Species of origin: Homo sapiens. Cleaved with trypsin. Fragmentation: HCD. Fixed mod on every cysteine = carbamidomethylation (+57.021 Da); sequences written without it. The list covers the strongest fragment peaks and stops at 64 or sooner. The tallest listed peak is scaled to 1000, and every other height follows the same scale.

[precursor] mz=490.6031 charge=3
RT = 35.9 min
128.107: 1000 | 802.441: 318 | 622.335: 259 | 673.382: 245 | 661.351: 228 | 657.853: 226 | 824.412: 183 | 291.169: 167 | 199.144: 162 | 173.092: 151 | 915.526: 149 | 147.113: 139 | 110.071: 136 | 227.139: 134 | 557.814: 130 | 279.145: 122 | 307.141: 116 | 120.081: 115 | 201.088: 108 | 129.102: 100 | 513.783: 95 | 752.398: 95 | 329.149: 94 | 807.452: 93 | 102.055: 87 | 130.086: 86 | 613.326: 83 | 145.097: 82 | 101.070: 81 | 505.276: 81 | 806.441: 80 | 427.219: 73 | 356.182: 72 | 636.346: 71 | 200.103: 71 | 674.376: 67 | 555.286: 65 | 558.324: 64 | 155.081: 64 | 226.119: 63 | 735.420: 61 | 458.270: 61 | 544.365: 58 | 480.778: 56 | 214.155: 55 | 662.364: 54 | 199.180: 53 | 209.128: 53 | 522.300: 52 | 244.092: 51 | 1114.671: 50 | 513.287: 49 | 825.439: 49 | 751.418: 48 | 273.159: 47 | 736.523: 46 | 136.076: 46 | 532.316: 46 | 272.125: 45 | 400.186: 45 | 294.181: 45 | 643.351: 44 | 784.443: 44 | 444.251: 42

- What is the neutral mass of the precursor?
  Neutral mass = 3 × (m/z − 1.00728) = 1468.787 Da.

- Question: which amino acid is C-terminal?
  Residue: lysine (K).

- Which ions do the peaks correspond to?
  a1 128.107 | y6 802.441 | y10^2+ 622.335 | y11^2+ 657.853 | a2 199.144 | int(AE-CO) 173.092 | y7 915.526 | y1 147.113 | b2 227.139 | y9^2+ 557.814 | int(AE) 201.088 | y1-H2O 129.102 | y8-NH3^2+ 513.783 | int(EAQ) 329.149 | immonium E 102.055 | y1-NH3 130.086 | y10-H2O^2+ 613.326 | immonium Q 101.070 | b4 427.219 | b3 356.182 | int(AQ) 200.103 | y7^2+ 458.270 | b2-H2O 209.128 | y8^2+ 522.300 | y8-H2O^2+ 513.287 | int(AEA) 272.125 | int(AEAQ) 400.186

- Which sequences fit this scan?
  (+42.01)-LAEAQIEELRQK (prob. 0.99)

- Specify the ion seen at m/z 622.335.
  mz=622.335; ion=y10^2+; description=the last 10 residues (EAQIEELRQK), charge 2+

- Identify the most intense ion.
  The ion at m/z 128.107 is a1, corresponding to the first residue (L), charge 1+, minus CO.

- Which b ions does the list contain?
  b2, b3 and b4.

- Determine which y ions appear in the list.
  y1, y6, y7, y8, y9, y10 and y11.